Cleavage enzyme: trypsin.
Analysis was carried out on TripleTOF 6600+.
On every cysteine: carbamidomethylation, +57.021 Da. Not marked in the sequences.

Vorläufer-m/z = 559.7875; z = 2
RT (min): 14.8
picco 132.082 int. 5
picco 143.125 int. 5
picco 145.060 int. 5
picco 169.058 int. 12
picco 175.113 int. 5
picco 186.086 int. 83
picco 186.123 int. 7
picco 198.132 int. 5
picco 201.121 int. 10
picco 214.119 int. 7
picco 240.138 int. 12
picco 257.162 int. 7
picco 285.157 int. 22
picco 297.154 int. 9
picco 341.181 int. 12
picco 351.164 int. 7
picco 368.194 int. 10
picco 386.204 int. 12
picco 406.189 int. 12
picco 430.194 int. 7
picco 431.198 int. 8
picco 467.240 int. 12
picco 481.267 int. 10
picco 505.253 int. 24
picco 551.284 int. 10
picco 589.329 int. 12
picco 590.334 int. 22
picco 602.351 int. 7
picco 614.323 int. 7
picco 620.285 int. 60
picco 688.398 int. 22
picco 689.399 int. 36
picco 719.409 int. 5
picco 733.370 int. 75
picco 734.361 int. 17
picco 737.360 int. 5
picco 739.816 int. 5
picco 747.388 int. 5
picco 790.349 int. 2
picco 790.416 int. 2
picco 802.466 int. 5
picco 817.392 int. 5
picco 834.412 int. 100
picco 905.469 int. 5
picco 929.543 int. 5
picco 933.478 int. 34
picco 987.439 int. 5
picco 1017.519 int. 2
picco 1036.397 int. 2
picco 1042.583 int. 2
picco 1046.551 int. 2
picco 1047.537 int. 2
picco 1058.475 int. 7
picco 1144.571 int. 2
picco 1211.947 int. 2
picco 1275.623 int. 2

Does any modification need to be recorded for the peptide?
Negative.

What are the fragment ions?
y3 +CAR at 406.189; y4 +V at 505.253; y5 +D at 620.285; y6 +L at 733.370; y7 +T at 834.412; y8 +V at 933.478; y8^2+ at 467.240; y9 +N at 1047.537; b2 +AN at 186.086; b3 +V at 285.157; b4 +T at 386.204; b6 +LD at 614.323; y7-NH3 at 817.392; b2-NH3 at 169.058; b4-H2O at 368.194; b5-H2O at 481.267; a3 at 257.162; int(NV-CO) at 186.123; int(NV) at 214.119

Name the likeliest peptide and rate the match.
ANVTLDVCAR [99%]

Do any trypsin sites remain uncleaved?
Count: 0.

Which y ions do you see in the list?
y3, y4, y5, y6, y7, y8 and y9.